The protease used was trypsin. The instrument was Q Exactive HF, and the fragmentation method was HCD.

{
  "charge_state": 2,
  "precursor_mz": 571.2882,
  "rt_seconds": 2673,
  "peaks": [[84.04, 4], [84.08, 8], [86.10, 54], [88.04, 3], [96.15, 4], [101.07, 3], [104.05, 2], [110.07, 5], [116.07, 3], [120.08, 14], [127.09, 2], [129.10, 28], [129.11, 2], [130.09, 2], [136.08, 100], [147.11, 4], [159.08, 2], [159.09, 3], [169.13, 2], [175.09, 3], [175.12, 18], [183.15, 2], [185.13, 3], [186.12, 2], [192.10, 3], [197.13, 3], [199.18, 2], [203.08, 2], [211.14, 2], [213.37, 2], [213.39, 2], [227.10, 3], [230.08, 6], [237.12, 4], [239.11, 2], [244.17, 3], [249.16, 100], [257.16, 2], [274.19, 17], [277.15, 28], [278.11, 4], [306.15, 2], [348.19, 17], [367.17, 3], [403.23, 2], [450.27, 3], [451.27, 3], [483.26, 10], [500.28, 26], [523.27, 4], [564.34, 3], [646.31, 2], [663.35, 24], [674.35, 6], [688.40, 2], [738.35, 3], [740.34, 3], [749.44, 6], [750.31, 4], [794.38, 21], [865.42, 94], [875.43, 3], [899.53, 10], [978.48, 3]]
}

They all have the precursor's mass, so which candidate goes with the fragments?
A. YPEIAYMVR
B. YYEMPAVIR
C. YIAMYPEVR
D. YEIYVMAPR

YIAMYPEVR, listed as C. Ion types: b and y; matched: 2 for A, 1 for B, 9 for C and 1 for D.

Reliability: 99%
Peak identities:
84.04	immonium E-H2O
86.10	immonium L/I
104.05	immonium M
129.11	immonium R
136.08	immonium Y
175.09	internal AM-CO
175.12	y1
185.13	internal IA
203.08	internal AM
227.10	internal PE
249.16	a2
257.16	y2-NH3
274.19	y2
277.15	b2
348.19	b3
403.23	y3
483.26	y4-NH3
500.28	y4
663.35	y5
794.38	y6
865.42	y7